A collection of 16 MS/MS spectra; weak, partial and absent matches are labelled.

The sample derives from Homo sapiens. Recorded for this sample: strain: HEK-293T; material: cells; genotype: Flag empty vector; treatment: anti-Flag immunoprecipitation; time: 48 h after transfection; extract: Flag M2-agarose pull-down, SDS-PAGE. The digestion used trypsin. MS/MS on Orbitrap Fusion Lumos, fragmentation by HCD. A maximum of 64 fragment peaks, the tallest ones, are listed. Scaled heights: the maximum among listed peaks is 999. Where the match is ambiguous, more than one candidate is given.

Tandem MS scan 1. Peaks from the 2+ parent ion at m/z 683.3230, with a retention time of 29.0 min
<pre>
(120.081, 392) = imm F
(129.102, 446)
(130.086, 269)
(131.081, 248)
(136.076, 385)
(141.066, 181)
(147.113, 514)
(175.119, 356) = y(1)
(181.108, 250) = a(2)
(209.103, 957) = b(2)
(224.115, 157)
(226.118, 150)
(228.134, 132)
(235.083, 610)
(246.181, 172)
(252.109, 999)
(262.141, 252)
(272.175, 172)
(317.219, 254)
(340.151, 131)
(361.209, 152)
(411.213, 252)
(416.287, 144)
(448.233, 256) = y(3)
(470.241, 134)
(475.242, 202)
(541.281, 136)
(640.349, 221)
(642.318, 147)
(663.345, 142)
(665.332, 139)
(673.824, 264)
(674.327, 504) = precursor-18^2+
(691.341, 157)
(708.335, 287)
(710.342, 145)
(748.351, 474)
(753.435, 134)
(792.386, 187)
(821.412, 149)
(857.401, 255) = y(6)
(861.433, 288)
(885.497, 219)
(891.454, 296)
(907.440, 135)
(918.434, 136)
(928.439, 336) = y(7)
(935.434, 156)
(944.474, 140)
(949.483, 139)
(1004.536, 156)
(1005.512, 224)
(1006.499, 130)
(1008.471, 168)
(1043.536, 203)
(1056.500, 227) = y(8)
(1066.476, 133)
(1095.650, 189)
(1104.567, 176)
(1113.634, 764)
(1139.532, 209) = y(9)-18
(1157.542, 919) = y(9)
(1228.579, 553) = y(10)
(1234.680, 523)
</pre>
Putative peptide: HATQAFFDC[Carbamidomethyl]LR, probability 0.99
Matched intensity: 29%

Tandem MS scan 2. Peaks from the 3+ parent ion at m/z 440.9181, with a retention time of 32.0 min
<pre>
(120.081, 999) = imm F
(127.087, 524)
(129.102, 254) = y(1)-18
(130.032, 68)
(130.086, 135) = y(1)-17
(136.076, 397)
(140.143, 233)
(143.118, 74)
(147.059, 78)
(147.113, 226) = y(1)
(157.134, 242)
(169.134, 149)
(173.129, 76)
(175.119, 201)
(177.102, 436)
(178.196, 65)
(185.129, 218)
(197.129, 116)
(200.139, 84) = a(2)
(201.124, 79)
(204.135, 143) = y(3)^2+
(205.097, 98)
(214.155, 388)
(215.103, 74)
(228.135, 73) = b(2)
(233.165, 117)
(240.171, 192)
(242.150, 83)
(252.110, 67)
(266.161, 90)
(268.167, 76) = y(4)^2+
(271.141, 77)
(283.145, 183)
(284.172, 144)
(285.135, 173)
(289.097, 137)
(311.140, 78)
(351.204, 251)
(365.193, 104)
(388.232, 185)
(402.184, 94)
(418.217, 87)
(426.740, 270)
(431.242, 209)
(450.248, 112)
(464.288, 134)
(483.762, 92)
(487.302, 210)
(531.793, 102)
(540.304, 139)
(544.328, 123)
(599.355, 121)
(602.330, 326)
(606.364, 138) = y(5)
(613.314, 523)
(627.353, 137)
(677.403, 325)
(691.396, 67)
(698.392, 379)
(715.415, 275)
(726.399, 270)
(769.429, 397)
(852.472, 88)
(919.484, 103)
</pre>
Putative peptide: QVLTIC[Carbamidomethyl]AQFLK, probability 0.65

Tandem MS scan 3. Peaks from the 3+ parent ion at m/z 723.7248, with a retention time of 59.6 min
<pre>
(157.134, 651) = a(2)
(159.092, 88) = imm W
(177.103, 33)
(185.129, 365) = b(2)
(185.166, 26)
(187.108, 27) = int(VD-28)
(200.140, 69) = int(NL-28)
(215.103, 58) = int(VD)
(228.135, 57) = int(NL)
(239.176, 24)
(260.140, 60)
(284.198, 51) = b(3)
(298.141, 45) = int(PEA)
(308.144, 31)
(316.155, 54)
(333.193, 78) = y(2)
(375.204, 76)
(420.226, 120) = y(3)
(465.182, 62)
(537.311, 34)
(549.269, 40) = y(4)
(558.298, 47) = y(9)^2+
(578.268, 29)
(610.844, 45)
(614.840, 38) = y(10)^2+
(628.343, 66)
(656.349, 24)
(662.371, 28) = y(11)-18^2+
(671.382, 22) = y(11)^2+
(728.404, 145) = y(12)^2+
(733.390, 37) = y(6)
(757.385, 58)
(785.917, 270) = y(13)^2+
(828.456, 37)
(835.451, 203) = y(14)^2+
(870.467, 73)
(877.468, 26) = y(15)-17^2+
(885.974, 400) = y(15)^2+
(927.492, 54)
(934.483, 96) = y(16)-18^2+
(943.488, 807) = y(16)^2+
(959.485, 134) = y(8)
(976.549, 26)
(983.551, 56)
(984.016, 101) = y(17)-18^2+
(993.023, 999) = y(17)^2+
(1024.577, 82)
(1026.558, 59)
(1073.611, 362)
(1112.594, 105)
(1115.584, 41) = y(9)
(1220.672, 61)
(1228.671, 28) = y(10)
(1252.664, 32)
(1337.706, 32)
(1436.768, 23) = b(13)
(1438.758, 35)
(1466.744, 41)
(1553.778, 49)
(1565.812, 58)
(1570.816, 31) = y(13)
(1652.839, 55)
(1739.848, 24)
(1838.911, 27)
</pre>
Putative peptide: AIVDTVDNLLRPEALESWK, probability 0.99
Matched intensity: 73%

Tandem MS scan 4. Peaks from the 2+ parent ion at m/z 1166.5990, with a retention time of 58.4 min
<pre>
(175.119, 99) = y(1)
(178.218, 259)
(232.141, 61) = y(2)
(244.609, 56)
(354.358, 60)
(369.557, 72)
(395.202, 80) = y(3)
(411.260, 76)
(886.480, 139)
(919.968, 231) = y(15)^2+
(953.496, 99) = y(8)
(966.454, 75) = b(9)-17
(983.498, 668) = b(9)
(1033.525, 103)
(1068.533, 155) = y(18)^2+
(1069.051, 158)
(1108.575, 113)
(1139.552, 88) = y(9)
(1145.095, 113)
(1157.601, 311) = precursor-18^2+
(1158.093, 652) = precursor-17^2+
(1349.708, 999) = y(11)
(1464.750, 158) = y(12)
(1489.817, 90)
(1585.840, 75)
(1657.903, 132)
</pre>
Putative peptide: VPAPEAFRDPIWSTWALYGR, probability 0.90
Matched intensity: 72%

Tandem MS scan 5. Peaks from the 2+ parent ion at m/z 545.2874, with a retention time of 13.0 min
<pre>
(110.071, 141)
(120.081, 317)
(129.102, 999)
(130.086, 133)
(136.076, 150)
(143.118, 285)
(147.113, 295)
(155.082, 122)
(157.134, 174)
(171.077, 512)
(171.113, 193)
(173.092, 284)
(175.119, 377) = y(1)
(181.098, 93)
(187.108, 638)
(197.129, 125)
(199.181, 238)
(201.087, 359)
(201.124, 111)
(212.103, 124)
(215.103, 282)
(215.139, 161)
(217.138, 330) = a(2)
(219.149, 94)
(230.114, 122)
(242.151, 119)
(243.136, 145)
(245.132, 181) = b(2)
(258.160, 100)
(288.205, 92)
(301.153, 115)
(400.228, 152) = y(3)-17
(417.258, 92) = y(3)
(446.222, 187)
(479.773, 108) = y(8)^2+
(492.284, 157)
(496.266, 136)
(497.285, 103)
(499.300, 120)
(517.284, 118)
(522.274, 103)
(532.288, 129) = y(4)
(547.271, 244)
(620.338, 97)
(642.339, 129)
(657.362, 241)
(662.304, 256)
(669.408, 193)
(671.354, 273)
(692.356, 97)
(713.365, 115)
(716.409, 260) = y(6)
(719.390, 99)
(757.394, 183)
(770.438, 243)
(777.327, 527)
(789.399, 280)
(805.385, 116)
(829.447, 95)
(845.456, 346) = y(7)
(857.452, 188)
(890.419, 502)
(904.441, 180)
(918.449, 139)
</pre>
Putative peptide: MLEAIDKNR, probability 0.90
Matched intensity: 14%

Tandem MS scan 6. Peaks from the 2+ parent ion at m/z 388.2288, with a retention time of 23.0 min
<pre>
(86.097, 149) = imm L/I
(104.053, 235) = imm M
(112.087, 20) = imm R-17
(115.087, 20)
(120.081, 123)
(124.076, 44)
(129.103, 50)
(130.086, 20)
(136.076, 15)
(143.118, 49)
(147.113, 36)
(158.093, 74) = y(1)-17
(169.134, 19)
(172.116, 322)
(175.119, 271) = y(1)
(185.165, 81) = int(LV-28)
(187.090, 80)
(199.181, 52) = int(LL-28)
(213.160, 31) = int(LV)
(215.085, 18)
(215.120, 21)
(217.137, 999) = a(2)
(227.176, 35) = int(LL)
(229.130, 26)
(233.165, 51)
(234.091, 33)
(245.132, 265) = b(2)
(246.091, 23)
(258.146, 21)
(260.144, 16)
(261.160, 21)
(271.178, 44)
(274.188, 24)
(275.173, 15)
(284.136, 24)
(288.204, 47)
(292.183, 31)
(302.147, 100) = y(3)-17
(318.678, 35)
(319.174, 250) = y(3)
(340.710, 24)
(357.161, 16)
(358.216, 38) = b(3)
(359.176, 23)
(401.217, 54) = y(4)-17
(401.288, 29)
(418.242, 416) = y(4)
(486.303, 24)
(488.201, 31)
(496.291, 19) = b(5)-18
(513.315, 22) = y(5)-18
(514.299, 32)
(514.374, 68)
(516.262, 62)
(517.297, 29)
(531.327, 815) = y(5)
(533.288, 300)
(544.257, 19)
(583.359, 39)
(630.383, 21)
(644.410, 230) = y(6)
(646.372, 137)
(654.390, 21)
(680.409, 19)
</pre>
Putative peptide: MLLVGSR, probability 0.99
Matched intensity: 66%

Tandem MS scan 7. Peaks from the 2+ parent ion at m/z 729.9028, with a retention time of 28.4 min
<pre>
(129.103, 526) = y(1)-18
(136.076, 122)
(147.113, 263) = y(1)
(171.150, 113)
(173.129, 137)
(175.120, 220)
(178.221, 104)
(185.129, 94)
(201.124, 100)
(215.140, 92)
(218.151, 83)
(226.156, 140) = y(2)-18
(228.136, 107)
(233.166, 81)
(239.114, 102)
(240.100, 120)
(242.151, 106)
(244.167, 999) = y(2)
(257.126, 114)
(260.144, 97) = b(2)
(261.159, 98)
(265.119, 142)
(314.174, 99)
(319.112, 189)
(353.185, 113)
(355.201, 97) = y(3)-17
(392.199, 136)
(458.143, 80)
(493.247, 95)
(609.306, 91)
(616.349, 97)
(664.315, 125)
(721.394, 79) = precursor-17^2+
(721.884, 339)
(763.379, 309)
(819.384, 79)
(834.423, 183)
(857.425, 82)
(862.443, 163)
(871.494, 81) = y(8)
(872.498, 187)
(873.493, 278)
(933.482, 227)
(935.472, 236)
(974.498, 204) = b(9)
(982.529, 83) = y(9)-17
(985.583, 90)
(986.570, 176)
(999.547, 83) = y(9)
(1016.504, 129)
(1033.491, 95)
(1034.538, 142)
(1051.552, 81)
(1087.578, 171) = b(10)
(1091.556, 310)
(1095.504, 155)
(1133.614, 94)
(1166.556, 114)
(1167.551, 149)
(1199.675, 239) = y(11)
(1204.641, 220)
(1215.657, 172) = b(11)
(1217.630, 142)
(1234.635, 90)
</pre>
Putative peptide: KMSIQDSLALQPK, probability 0.99
Matched intensity: 32%

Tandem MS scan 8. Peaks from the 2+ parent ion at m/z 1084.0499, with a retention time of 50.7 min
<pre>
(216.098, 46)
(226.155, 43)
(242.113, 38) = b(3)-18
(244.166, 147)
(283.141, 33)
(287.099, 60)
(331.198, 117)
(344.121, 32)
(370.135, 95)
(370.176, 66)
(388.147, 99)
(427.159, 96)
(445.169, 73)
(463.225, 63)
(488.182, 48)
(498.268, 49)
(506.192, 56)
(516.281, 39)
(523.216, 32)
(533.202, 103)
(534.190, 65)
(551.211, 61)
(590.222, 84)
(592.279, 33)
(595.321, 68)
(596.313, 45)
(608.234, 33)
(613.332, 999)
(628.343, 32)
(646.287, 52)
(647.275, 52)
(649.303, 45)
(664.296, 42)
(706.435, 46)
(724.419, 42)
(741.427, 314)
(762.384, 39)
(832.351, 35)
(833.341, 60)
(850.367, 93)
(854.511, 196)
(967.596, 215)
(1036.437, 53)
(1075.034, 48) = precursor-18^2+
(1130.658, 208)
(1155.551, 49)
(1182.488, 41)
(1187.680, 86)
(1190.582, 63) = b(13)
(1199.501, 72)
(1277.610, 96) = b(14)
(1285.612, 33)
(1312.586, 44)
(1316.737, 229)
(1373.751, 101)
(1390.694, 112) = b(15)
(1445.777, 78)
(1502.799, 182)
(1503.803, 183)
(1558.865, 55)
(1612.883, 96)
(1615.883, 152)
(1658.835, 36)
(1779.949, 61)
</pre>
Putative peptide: ATSAVVITSTSGDSIVSTSMPR, probability 0.60

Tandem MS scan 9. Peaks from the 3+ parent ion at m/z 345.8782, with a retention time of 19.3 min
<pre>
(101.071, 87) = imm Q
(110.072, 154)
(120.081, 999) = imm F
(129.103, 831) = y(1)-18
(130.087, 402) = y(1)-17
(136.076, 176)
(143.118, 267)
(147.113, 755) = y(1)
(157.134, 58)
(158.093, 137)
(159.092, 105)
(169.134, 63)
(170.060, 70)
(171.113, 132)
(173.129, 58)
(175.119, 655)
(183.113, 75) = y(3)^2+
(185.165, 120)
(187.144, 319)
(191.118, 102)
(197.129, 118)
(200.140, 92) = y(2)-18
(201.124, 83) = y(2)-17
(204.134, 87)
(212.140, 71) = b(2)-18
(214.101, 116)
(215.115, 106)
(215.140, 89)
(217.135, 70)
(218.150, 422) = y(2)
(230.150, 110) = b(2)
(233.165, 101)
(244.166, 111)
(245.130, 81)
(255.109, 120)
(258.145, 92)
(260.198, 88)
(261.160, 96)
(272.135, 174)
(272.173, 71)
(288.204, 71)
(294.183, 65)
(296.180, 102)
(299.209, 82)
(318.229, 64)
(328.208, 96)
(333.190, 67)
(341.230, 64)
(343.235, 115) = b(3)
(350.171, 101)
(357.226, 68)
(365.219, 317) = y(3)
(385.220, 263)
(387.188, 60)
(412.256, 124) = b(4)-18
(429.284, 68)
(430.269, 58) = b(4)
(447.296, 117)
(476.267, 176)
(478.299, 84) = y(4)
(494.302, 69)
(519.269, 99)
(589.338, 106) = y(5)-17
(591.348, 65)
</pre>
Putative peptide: KTISQLFAK, probability 0.99
Matched intensity: 46%

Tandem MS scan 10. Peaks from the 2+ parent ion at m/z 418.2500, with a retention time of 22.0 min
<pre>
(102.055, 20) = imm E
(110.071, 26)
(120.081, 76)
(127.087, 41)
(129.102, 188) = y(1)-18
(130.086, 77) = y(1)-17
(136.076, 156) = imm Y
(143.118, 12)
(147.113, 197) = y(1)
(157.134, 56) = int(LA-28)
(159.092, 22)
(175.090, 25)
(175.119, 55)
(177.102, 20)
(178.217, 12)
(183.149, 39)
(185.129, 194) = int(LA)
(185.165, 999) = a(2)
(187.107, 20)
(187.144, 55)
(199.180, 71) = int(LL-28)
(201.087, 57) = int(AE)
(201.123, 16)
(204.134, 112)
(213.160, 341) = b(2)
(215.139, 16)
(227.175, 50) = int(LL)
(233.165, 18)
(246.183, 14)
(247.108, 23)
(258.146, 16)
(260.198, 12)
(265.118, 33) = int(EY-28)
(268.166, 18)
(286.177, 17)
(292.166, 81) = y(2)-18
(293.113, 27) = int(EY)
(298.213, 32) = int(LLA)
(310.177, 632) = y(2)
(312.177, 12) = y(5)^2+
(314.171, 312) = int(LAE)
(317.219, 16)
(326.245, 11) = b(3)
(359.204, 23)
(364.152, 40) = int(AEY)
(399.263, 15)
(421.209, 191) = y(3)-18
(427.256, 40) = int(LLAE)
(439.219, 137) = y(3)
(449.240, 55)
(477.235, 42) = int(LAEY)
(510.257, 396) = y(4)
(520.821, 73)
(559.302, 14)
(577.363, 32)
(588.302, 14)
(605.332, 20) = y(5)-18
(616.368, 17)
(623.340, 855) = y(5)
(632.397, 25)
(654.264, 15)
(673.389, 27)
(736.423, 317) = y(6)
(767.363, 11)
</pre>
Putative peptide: VLLAEYK, probability 0.99
Matched intensity: 85%

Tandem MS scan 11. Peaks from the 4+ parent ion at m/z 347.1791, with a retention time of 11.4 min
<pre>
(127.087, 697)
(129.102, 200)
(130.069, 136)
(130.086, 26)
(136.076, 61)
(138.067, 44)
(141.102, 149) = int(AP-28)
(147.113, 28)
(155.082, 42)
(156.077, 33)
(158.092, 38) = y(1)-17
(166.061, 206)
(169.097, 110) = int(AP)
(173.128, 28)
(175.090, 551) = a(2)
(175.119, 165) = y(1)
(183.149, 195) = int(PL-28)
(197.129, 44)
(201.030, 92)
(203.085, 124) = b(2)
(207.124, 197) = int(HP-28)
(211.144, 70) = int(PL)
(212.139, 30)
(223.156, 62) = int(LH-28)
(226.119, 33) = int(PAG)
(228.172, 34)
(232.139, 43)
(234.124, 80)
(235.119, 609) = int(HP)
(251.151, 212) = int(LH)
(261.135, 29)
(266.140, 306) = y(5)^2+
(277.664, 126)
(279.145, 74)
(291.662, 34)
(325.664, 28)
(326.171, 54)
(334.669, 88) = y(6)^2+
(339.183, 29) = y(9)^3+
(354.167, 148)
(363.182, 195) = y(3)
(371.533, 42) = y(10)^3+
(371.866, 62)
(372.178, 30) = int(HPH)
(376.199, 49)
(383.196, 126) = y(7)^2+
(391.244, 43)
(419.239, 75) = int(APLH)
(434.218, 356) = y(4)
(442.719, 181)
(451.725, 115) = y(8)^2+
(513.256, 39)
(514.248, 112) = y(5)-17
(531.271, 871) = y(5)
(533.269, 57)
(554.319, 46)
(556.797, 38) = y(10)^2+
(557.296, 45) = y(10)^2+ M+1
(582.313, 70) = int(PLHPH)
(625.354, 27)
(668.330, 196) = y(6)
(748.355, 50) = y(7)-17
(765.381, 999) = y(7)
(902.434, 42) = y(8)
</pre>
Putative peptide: AMAPLHPHPAGMR, probability 0.99
Matched intensity: 69%

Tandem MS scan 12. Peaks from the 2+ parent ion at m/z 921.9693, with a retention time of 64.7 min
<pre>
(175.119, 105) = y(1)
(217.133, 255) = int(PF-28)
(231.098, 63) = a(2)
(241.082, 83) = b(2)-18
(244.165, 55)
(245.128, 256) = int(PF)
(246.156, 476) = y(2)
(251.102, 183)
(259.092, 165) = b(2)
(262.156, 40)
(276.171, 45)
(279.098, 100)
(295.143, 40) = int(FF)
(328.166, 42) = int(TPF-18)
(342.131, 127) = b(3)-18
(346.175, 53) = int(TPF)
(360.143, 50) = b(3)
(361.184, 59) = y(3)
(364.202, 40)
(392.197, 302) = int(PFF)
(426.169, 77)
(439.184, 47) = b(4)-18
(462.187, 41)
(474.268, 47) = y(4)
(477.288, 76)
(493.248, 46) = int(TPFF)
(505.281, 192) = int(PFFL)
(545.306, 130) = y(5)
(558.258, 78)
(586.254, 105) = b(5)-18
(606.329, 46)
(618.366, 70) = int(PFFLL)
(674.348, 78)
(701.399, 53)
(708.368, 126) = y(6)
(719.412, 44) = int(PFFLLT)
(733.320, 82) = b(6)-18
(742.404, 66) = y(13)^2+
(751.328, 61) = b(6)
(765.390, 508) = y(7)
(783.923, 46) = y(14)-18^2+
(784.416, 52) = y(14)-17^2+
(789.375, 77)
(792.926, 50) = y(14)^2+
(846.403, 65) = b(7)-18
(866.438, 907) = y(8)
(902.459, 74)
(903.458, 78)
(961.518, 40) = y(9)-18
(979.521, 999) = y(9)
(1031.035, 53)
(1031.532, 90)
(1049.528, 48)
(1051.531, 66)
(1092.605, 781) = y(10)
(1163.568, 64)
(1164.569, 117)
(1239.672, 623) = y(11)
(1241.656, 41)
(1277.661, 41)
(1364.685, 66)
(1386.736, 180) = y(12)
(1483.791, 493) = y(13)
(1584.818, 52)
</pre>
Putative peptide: EETPFFLLTGYALDAR, probability 0.99
Matched intensity: 82%

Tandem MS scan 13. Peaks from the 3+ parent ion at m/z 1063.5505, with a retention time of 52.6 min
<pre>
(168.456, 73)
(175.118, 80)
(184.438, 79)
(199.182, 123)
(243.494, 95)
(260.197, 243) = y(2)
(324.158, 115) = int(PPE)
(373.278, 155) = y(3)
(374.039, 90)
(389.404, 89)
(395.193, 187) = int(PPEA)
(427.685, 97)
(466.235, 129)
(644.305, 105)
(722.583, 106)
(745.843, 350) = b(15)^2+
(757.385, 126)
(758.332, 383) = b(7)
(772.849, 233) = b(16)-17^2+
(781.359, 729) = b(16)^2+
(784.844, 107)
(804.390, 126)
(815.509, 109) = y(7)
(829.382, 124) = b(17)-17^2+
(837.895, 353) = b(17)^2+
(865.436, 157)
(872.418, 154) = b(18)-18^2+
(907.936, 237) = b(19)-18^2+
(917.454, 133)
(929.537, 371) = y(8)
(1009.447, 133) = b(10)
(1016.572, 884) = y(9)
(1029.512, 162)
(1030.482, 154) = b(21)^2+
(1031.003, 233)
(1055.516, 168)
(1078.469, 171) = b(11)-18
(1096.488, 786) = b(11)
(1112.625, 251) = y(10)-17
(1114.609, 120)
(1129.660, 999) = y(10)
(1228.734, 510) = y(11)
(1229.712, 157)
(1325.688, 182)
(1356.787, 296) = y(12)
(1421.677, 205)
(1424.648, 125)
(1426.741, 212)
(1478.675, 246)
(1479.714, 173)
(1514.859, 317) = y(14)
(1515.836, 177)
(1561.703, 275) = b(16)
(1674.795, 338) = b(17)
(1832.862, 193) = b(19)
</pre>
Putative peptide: DSNMGPRPPGSPPEAALSAQVLSNSNQLLLK, probability 0.90
Matched intensity: 70%

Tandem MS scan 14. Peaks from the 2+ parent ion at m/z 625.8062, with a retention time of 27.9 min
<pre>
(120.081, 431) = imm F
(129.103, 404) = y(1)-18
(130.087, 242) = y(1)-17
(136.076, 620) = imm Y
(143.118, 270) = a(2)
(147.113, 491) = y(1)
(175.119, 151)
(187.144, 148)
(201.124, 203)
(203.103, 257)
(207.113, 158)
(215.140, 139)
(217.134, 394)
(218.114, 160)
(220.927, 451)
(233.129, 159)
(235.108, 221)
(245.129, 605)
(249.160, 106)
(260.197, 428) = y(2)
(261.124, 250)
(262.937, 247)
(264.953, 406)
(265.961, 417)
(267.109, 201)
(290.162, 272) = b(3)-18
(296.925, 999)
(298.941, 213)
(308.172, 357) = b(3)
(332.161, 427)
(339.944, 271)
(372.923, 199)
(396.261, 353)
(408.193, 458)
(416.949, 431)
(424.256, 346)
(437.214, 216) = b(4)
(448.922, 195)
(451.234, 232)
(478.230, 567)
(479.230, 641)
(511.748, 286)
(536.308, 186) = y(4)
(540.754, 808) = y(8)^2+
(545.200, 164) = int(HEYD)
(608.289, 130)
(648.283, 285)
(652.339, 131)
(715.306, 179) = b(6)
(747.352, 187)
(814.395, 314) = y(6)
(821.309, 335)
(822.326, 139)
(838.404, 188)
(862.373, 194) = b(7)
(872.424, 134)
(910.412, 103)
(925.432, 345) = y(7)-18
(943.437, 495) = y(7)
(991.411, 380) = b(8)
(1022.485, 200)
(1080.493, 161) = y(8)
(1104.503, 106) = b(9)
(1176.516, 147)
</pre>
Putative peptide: GIHEYDFEIK, probability 0.99
Matched intensity: 37%

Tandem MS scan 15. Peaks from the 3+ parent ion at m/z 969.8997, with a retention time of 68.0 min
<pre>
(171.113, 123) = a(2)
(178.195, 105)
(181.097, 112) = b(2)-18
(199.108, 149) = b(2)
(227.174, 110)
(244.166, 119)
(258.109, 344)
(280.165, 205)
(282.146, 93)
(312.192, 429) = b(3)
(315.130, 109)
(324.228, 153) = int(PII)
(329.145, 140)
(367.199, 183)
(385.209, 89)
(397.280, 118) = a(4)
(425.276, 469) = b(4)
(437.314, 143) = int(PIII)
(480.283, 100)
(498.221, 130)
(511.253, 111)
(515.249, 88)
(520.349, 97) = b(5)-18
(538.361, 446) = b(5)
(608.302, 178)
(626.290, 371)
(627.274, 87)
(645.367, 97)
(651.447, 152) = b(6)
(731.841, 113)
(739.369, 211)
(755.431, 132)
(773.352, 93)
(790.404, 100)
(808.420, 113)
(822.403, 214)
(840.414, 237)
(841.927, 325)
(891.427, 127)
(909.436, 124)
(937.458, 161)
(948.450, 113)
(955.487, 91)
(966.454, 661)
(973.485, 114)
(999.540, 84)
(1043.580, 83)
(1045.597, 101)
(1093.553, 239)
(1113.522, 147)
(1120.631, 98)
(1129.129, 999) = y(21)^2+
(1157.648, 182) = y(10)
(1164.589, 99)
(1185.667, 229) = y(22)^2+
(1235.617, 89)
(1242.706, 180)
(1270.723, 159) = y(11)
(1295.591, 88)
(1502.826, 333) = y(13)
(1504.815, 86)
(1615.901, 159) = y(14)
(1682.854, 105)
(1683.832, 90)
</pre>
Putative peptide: TPIIIIPAATTSLITMLNAKDLLQDLK, probability 0.90
Matched intensity: 39%

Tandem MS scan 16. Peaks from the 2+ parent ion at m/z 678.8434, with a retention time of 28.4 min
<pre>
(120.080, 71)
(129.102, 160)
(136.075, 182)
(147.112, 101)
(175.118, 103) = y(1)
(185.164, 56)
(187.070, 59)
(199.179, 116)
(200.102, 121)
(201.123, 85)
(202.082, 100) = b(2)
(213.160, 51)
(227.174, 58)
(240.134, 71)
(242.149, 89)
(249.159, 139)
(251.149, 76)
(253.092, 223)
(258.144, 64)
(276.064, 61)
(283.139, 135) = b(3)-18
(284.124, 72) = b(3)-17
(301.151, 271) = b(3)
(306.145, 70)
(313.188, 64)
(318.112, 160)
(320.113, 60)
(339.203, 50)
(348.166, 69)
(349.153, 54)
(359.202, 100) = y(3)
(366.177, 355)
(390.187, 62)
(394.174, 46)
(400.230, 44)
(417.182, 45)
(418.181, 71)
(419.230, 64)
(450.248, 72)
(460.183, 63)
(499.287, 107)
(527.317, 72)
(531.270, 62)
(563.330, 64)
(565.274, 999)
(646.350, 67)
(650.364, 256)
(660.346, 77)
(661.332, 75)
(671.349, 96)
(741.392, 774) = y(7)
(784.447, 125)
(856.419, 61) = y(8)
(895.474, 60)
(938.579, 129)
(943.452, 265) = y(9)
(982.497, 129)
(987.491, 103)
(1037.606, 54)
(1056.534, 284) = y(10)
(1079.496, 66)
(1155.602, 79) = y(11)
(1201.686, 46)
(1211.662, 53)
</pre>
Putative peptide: NSVLSDPGLDSPR, probability 0.99
Matched intensity: 28%